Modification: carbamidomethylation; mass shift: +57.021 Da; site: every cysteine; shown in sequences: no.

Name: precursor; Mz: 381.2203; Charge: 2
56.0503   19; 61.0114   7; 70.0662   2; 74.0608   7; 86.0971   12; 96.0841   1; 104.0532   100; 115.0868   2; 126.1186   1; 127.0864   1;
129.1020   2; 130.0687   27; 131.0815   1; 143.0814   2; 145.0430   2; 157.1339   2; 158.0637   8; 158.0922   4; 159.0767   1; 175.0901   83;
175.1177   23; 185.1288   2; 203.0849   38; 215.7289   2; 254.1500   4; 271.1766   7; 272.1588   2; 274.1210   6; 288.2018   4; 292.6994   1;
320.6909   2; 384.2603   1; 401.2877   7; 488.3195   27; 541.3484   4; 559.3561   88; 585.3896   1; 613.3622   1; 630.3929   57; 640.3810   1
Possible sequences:
#1 MAASILR [0.75]
#2 MAASLLR [0.25]
The I/L forms fit the peaks equally well.
Peak identities for the first candidate: {"86.0971": "immonium L/I", "104.0532": "immonium M", "115.0868": "int. AA-CO", "131.0815": "int. AS-CO", "143.0814": "int. AA", "158.0922": "y1-NH3", "159.0767": "int. AS", "175.0901": "a2", "175.1177": "y1", "203.0849": "b2", "254.1500": "int. ASI-H2O", "271.1766": "y2-NH3", "272.1588": "int. ASI", "274.1210": "b3", "288.2018": "y2", "384.2603": "y3-NH3", "401.2877": "y3", "488.3195": "y4", "541.3484": "y5-H2O", "559.3561": "y5", "613.3622": "y6-NH3", "630.3929": "y6"}

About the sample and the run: The protease used was trypsin. Run on Q Exactive HF.